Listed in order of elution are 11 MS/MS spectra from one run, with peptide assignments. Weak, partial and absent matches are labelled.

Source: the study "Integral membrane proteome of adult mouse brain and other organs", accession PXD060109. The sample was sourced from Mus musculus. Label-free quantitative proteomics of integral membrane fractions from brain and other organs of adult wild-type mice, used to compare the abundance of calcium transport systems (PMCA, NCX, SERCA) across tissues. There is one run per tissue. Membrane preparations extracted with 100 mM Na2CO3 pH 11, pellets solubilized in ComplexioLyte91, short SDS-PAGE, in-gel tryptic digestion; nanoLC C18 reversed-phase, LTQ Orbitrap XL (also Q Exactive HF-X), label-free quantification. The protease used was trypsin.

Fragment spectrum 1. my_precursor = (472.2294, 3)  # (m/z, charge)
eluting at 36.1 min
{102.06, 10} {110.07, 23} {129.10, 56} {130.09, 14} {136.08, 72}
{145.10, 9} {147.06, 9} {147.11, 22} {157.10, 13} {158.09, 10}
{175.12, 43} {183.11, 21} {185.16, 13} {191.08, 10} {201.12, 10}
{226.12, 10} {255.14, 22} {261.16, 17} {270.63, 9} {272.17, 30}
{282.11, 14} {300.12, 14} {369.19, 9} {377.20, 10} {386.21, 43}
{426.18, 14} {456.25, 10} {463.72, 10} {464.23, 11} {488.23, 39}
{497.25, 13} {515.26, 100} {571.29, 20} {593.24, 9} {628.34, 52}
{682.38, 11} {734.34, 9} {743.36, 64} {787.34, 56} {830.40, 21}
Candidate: KGC[Propionamide]QPSDIENPR 70%
Annotation:
102.06  Imm-E
158.09  y1-NH3
175.12  y1
226.12  QP internal
255.14  y2-NH3
272.17  y2
282.11  PSD-H2O internal
300.12  PSD internal
369.19  y3-NH3
386.21  y3
464.23  y8++
488.23  b4
497.25  y4-H2O
515.26  y4
628.34  y5
743.36  y6
787.34  b7
830.40  y7

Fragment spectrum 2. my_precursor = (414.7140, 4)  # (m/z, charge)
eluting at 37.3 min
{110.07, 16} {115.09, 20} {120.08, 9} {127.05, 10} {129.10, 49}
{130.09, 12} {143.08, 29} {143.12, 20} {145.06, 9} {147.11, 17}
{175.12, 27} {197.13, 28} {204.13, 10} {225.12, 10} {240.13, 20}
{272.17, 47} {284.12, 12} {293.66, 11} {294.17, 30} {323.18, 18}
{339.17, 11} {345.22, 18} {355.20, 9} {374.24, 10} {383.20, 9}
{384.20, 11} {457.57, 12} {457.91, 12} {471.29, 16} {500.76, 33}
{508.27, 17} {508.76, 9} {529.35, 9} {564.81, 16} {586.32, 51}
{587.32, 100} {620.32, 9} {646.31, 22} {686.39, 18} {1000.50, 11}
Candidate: DGLNQKPEKGEN[Deamidated]GIR 85%
Annotation:
145.06  a2
175.12  y1
345.22  y3
457.57  y12+++
457.91  y12+++ isotope
500.76  y9++
564.81  y10++
620.32  y11-NH3++
646.31  y6
1000.50  y9

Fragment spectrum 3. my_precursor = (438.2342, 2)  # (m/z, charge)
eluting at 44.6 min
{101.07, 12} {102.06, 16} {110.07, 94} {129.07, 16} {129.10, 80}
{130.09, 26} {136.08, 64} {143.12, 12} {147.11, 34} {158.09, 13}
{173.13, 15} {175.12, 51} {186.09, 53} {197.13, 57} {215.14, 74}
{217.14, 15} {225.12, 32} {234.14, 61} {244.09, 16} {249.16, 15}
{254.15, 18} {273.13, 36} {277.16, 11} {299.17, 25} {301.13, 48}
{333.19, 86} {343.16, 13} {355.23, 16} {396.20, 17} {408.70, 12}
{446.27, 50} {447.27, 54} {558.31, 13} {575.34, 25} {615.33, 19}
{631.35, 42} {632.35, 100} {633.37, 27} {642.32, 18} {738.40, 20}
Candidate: H[Oxidation]FLLDSK 40%
Annotation:
110.07  Imm-H
129.10  y1-H2O
130.09  y1-NH3
147.11  y1
234.14  y2
273.13  a2
301.13  b2
396.20  b3-H2O
558.31  y5-NH3
575.34  y5

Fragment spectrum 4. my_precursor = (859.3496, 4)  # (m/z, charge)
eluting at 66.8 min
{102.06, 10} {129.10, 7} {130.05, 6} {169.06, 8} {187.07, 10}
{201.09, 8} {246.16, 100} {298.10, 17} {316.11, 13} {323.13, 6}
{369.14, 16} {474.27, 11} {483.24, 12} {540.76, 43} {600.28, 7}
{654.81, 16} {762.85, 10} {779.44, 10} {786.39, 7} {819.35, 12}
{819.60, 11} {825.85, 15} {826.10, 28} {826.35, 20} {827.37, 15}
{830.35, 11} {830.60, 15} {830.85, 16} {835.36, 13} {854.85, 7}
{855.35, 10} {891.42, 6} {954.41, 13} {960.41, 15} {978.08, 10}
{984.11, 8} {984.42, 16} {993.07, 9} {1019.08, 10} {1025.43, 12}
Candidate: EGEAAGGDHETES[Phospho]TSDKETDIDDRYGDLDAR 40%; or EGEAAGGDHETESTS[Phospho]DKETDIDDRYGDLDAR 30%; or EGEAAGGDHET[Phospho]ESTSDKETDIDDRYGDLDAR 10%; or EGEAAGGDHETEST[Phospho]SDKETDIDDRYGDLDAR 10%
Annotation for the first candidate:
102.06  a1
169.06  b2-H2O
187.07  b2
201.09  EA internal
246.16  y2
298.10  b3-H2O
316.11  b3
369.14  b4-H2O
474.27  y4
483.24  y8++
540.76  y9++
654.81  y11++
762.85  y13++
827.37  y14++
854.85  precursor-H2O++++
891.42  y15++
993.07  y26+++

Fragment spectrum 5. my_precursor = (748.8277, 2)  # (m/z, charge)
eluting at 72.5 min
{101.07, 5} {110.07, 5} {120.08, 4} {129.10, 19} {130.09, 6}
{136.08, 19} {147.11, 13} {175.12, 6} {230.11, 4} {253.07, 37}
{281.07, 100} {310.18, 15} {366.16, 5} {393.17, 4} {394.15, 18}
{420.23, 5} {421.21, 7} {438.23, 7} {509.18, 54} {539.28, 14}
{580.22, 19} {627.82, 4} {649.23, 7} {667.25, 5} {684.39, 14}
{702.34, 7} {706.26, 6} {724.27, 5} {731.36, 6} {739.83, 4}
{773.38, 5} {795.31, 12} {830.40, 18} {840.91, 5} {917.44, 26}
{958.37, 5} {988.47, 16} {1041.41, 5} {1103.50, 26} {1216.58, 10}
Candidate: C[Pyro-carbamidomethyl]HLDASGAYTQYK 75%
Annotation:
101.07  Imm-Q
110.07  Imm-H
129.10  y1-H2O
130.09  y1-NH3
136.08  Imm-Y
147.11  y1
230.11  TQ internal
253.07  a2
281.07  b2
310.18  y2
366.16  a3
393.17  YTQ internal
394.15  b3
420.23  y3-H2O
421.21  y3-NH3
438.23  y3
509.18  b4
539.28  y4
580.22  b5
649.23  b6-H2O
667.25  b6
702.34  y5
706.26  b7-H2O
724.27  b7
739.83  precursor-H2O++
773.38  y6
795.31  b8
830.40  y7
917.44  y8
958.37  b9
988.47  y9
1041.41  b10-H2O
1103.50  y10
1216.58  y11

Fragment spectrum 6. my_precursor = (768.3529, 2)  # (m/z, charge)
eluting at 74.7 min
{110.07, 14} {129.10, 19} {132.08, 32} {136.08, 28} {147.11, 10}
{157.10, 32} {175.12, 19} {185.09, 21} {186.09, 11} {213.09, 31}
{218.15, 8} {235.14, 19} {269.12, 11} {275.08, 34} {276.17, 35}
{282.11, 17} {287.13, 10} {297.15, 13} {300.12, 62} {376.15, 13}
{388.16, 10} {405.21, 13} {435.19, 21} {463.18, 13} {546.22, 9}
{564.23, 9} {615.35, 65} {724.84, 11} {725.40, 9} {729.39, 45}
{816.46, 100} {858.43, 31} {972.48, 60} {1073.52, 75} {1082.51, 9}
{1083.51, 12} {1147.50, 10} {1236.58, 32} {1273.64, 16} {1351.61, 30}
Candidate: no peptide assigned

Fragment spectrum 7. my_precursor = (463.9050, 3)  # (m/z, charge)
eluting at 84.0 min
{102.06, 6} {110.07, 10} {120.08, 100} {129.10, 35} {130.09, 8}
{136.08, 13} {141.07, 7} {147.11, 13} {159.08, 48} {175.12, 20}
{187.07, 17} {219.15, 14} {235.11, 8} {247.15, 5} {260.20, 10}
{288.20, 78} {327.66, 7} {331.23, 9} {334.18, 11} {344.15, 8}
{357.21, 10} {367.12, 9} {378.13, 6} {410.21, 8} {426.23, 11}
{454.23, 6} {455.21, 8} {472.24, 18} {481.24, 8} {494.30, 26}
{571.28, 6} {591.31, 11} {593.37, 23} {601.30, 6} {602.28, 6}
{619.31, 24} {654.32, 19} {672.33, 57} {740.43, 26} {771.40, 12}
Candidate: KLDDFVETGD[Dehydrated]IR 50%; or KLDDFVET[Dehydrated]GDIR 25%; or KLDDFVE[Dehydrated]TGDIR 15%
Annotation for the first candidate:
102.06  Imm-E
120.08  Imm-F
141.07  TG-H2O internal
159.08  TG internal
175.12  y1
219.15  FV-CO internal
247.15  FV internal
288.20  y2
327.66  y6-H2O++
344.15  LDD internal
357.21  b3
378.13  DDF internal
454.23  b4-H2O
455.21  b4-NH3
472.24  b4
591.31  a5
601.30  b5-H2O
602.28  b5-NH3
619.31  b5
654.32  y6-H2O
672.33  y6
771.40  y7

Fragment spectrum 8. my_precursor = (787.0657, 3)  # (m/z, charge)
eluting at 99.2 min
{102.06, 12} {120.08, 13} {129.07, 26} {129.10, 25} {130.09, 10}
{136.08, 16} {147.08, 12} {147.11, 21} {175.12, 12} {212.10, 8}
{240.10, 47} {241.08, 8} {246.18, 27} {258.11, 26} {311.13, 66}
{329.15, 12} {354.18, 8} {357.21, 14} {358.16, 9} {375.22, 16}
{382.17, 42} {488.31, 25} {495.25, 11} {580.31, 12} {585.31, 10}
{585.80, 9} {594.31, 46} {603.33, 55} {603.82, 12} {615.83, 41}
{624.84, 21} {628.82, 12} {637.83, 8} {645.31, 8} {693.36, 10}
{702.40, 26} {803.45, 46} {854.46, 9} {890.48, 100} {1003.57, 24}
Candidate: EQAALQEGHKLC[Trioxidation]LSTVDLEVK 65%
Annotation:
102.06  a1
129.10  y1-H2O
130.09  y1-NH3
147.11  y1
240.10  b2-H2O
241.08  b2-NH3
246.18  y2
258.11  b2
311.13  b3-H2O
329.15  b3
357.21  y3-H2O
358.16  DLE internal
375.22  y3
382.17  b4-H2O
488.31  y4
495.25  b5-H2O
594.31  b11-H2O++
603.33  y5
702.40  y6
803.45  y7
890.48  y8
1003.57  y9

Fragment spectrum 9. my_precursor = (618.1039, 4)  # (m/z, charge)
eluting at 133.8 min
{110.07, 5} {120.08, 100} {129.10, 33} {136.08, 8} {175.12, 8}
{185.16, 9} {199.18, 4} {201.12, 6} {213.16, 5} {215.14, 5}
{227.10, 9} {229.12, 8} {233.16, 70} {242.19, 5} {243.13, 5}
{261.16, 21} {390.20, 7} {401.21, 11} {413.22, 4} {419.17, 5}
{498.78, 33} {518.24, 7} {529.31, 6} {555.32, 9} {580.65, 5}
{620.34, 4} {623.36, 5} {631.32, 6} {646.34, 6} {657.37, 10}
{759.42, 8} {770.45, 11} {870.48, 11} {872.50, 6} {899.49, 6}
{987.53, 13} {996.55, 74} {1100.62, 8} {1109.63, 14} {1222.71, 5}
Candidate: FLEVIKPFC[Propionamide]VILPEIQKPER 70%
Annotation:
120.08  Imm-F
175.12  y1
185.16  VI-CO internal
201.12  EV-CO internal
213.16  VI internal
215.14  LE-CO internal
227.10  PE internal
229.12  EV internal
233.16  a2
242.19  IK internal
243.13  LE internal
261.16  b2
390.20  b3
401.21  y3
419.17  PFC[Propionamide] internal
498.78  y8++
518.24  PFC[Propionamide]V internal
529.31  y4
555.32  y9++
580.65  y14+++
623.36  y15+++
631.32  PFC[Propionamide]VI internal
657.37  y5
770.45  y6
870.48  y14++
899.49  y7
996.55  y8
1109.63  y9
1222.71  y10

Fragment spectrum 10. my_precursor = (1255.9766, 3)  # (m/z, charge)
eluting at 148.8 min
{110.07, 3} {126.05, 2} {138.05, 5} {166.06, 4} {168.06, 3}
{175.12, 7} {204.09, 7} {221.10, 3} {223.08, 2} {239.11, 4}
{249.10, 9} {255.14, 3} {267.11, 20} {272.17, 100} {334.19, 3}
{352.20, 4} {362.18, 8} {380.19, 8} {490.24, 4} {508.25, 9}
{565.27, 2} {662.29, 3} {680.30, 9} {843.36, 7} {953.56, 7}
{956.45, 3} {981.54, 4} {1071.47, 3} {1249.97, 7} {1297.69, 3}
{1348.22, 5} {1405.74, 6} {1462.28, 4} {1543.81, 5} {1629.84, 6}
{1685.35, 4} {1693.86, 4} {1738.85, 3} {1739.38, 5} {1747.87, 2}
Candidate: [Formyl]-HTIQGDYIDTMEEIADLVGVRPNILPLVFTDPR 40%
Annotation:
110.07  Imm-H
166.06  b1
175.12  y1
239.11  a2
249.10  b2-H2O
255.14  y2-NH3
267.11  b2
272.17  y2
352.20  a3
362.18  b3-H2O
380.19  b3
490.24  b4-H2O
508.25  b4
565.27  b5
662.29  b6-H2O
680.30  b6
843.36  b7
953.56  y17++
956.45  b8
1071.47  b9
1249.97  precursor-H2O+++
1297.69  y23++
1348.22  y24++
1405.74  y25++
1462.28  y26++
1543.81  y27++
1629.84  y29++
1685.35  y30-NH3++
1693.86  y30++
1747.87  b31++

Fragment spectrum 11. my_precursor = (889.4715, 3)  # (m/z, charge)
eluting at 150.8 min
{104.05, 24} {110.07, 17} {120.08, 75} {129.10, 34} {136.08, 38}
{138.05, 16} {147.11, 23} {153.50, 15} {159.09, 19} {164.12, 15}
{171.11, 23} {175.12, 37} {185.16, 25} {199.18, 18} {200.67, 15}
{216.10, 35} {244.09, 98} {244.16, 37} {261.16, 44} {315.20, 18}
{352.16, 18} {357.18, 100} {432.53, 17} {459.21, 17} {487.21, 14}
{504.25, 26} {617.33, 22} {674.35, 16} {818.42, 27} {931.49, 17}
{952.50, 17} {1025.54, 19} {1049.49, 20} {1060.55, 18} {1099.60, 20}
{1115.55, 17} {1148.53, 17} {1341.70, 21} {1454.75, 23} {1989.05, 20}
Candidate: NELFLFFTSILQNFSVASH[Carbamidomethyl]VAPK 65%
Annotation:
110.07  Imm-H
120.08  Imm-F
129.10  y1-H2O
147.11  y1
171.11  VA internal
216.10  a2
244.09  b2
244.16  y2
261.16  LF internal
315.20  y3
357.18  b3
504.25  b4
617.33  b5
952.50  y9
1025.54  y18++
1099.60  y10
1341.70  y12
1454.75  y13